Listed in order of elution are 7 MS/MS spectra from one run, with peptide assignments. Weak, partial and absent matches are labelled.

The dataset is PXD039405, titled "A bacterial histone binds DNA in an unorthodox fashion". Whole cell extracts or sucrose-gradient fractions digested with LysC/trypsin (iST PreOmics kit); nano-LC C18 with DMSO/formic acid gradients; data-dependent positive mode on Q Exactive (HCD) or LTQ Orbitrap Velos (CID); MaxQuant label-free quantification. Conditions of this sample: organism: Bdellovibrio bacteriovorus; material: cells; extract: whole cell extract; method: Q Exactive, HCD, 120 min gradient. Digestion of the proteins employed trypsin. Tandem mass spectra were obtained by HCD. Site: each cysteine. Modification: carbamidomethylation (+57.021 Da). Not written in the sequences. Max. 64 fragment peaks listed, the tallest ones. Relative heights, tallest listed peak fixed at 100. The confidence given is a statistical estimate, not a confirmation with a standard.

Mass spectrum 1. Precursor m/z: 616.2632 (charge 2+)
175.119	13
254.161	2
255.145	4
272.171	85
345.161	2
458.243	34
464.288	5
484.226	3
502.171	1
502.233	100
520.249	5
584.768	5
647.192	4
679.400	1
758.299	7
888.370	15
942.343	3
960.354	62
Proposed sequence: no peptide assigned

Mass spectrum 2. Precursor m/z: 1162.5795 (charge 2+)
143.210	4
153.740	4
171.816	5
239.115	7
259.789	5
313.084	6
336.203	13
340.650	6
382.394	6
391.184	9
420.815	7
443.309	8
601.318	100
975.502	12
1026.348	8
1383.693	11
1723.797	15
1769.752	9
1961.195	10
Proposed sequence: VVHTSTSEVYGTAQYVPIDEK selected as M+1, toss-up, 60%
Identified fragments:
143.210	4 unknown
153.740	4 unknown
171.816	5 unknown
239.115	7 internal HT
259.789	5 unknown
313.084	6 unknown
336.203	13 b3
340.650	6 unknown
382.394	6 unknown
391.184	9 y3
420.815	7 unknown
443.309	8 unknown
601.318	100 y5
975.502	12 unknown
1026.348	8 unknown
1383.693	11 y12
1723.797	15 unknown
1769.752	9 unknown
1961.195	10 unknown

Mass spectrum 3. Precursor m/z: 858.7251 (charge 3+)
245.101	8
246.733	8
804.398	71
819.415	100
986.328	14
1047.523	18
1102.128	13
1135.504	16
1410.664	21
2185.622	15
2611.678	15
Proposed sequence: DFPM[+15.9949]SVN[+0.9840]SASSGETVTAAPASGMVSR selected as M+1, long shot, 35%; or DFPM[+15.9949]SVNSASSGETVTAAPASGMVSR selected as M+2, long shot, 25%
The extra dalton could be deamidation or an isotope peak.
Identified fragments (best match):
245.101	8 unknown
246.733	8 unknown
804.398	71 y8
819.415	100 unknown
986.328	14 unknown
1047.523	18 y11
1102.128	13 unknown
1135.504	16 unknown
1410.664	21 unknown
2185.622	15 unknown
2611.678	15 unknown

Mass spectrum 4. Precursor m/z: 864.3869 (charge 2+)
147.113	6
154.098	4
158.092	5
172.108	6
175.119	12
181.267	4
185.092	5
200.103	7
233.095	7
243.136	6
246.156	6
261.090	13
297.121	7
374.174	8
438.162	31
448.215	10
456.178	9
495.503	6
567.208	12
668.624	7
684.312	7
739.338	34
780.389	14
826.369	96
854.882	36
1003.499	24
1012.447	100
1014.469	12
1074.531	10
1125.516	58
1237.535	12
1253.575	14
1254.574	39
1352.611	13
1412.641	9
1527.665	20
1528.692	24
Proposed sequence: QADGTELWSGSFSGER selected as M+1, near certain, 99%
Modified residues: none; Cleavages seen: 8 of 15
Identified fragments:
147.113	6 unknown
154.098	4 unknown
158.092	5 y1-NH3
172.108	6 a2
175.119	12 y1
181.267	4 unknown
185.092	5 unknown
200.103	7 b2
233.095	7 unknown
243.136	6 internal EL
246.156	6 unknown
261.090	13 unknown
297.121	7 b3-H2O
374.174	8 unknown
438.162	31 unknown
448.215	10 y4
456.178	9 unknown
495.503	6 unknown
567.208	12 unknown
668.624	7 unknown
684.312	7 unknown
739.338	34 y7
780.389	14 unknown
826.369	96 y8
854.882	36 parent-H2O(2+)
1003.499	24 unknown
1012.447	100 y9
1014.469	12 unknown
1074.531	10 unknown
1125.516	58 unknown
1237.535	12 unknown
1253.575	14 unknown
1254.574	39 y11
1352.611	13 unknown
1412.641	9 y13
1527.665	20 y14
1528.692	24 unknown

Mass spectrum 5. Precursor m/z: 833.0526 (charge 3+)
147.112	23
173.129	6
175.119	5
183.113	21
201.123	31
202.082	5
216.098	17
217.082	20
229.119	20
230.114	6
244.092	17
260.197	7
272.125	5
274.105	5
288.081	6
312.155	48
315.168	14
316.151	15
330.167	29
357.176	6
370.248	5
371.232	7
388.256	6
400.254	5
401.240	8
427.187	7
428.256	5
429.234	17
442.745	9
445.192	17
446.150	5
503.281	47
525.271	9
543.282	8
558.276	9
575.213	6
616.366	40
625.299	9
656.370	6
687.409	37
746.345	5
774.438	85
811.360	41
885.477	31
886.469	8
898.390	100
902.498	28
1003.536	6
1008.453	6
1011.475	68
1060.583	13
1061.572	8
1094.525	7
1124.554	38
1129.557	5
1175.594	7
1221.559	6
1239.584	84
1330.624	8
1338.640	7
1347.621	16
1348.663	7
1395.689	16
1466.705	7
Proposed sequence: ISEVEFDNSGAGDDGTQSALDQIK selected as M+1, near certain, 98%
Modified residues: none; Cleavages seen: 15 of 23; Source protein: Signal transduction protein (B9G79_09230, A0A1Z3N8D7); Organism: Bdellovibrio bacteriovorus
Identified fragments:
147.112	23 y1
173.129	6 a2
175.119	5 unknown
183.113	21 b2-H2O
201.123	31 b2
202.082	5 internal NS
216.098	17 internal QS
217.082	20 internal SE
229.119	20 internal EV
230.114	6 internal TQ
244.092	17 internal DQ
260.197	7 y2
272.125	5 unknown
274.105	5 internal DGT
288.081	6 internal GDD
312.155	48 b3-H2O
315.168	14 unknown
316.151	15 internal SEV
330.167	29 b3
357.176	6 internal LDQ
370.248	5 y3-H2O
371.232	7 y3-NH3
388.256	6 y3
400.254	5 unknown
401.240	8 a4
427.187	7 unknown
428.256	5 unknown
429.234	17 b4
442.745	9 y8-H2O(2+)
445.192	17 internal SEVE
446.150	5 unknown
503.281	47 y4
525.271	9 unknown
543.282	8 unknown
558.276	9 b5
575.213	6 unknown
616.366	40 y5
625.299	9 unknown
656.370	6 unknown
687.409	37 y6
746.345	5 unknown
774.438	85 y7
811.360	41 unknown
885.477	31 y8-NH3
886.469	8 unknown
898.390	100 unknown
902.498	28 y8
1003.536	6 y9
1008.453	6 unknown
1011.475	68 unknown
1060.583	13 unknown
1061.572	8 unknown
1094.525	7 unknown
1124.554	38 unknown
1129.557	5 unknown
1175.594	7 y11
1221.559	6 unknown
1239.584	84 unknown
1330.624	8 y13-NH3
1338.640	7 unknown
1347.621	16 y13
1348.663	7 unknown
1395.689	16 unknown
1466.705	7 unknown

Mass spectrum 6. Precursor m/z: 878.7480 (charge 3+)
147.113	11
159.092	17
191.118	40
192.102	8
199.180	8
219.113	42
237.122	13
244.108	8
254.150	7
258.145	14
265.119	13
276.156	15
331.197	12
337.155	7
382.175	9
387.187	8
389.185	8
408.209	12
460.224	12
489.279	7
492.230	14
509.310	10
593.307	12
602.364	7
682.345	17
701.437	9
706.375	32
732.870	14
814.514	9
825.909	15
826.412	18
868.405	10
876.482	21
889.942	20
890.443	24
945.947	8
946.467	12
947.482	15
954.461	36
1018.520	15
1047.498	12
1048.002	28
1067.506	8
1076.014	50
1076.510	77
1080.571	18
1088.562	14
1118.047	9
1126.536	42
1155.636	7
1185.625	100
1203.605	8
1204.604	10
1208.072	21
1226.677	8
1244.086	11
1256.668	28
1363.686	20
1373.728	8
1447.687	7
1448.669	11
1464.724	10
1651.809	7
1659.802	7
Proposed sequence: FAYTGWEQWTPRLEFQTSEEK selected as M+1, near certain, 99%
Modified residues: none; Cleavages seen: 13 of 20; Source protein: Porin (B9G79_16030, A0A1Z3NC01); Organism: Bdellovibrio bacteriovorus
Identified fragments:
147.113	11 y1
159.092	17 Imm-W
191.118	40 a2
192.102	8 unknown
199.180	8 unknown
219.113	42 b2
237.122	13 internal YT-CO
244.108	8 internal GW
254.150	7 unknown
258.145	14 y2-H2O
265.119	13 internal YT
276.156	15 y2
331.197	12 unknown
337.155	7 unknown
382.175	9 b3
387.187	8 y3-H2O
389.185	8 unknown
408.209	12 unknown
460.224	12 unknown
489.279	7 unknown
492.230	14 y4
509.310	10 unknown
593.307	12 unknown
602.364	7 unknown
682.345	17 y11(2+)
701.437	9 unknown
706.375	32 unknown
732.870	14 y12(2+)
814.514	9 unknown
825.909	15 y13(2+)
826.412	18 y13(2+) M+1
868.405	10 y7
876.482	21 unknown
889.942	20 y14(2+)
890.443	24 y14(2+) M+1
945.947	8 y15-NH3(2+)
946.467	12 unknown
947.482	15 unknown
954.461	36 y15(2+)
1018.520	15 unknown
1047.498	12 y16(2+)
1048.002	28 y16(2+) M+1
1067.506	8 y17-NH3(2+)
1076.014	50 y17(2+)
1076.510	77 y17(2+) M+1
1080.571	18 unknown
1088.562	14 unknown
1118.047	9 unknown
1126.536	42 y18(2+)
1155.636	7 unknown
1185.625	100 unknown
1203.605	8 unknown
1204.604	10 unknown
1208.072	21 y19(2+)
1226.677	8 unknown
1244.086	11 unknown
1256.668	28 unknown
1363.686	20 y11
1373.728	8 unknown
1447.687	7 unknown
1448.669	11 unknown
1464.724	10 y12
1651.809	7 unknown
1659.802	7 unknown

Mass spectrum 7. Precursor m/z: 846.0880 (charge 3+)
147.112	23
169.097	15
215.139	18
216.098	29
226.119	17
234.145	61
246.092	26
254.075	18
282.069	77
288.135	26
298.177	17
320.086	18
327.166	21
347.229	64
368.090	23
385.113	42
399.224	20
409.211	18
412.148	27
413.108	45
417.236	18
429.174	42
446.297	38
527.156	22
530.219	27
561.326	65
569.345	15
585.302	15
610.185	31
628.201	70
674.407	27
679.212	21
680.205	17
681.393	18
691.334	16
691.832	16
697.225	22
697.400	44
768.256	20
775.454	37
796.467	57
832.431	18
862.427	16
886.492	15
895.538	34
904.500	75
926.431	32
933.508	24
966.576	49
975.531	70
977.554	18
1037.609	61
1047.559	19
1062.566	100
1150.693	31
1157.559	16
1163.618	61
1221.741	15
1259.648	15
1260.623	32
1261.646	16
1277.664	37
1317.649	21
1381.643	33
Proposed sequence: no peptide assigned